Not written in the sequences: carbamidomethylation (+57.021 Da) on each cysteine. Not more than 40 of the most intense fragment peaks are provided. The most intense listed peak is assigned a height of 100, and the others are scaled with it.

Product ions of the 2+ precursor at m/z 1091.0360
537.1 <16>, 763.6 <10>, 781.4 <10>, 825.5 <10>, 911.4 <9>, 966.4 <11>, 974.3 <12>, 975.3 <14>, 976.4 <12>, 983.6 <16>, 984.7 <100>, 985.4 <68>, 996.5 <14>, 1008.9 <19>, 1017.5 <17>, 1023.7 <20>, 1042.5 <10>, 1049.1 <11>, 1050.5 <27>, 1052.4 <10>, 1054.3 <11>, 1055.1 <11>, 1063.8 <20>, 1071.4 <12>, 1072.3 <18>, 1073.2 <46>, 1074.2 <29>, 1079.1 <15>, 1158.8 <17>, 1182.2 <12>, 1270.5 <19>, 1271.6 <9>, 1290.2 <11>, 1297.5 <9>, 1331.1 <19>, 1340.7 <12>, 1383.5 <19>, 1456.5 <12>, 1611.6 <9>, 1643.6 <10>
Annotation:
825.5: y7
983.6: y9
1054.3: y10
1270.5: y12
1383.5: y13
911.4: b9
966.4: y9-NH3
781.4: b8-NH3
1271.6: y12 13C
Suggested sequence: LDAQLSGLLSEASAEEDFTGK (0.90)
PTMs: none; Molecular formula: C93H149N23O37; Monoisotopic mass: 2180.0485 Da; Error: +4.1 ppm; Explained intensity: 16%; Bonds covered: 5 of 20

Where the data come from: Proteolytic enzyme: trypsin. MS/MS fragmentation: CID. MS2 resolution: low (0.5 m/z tolerance).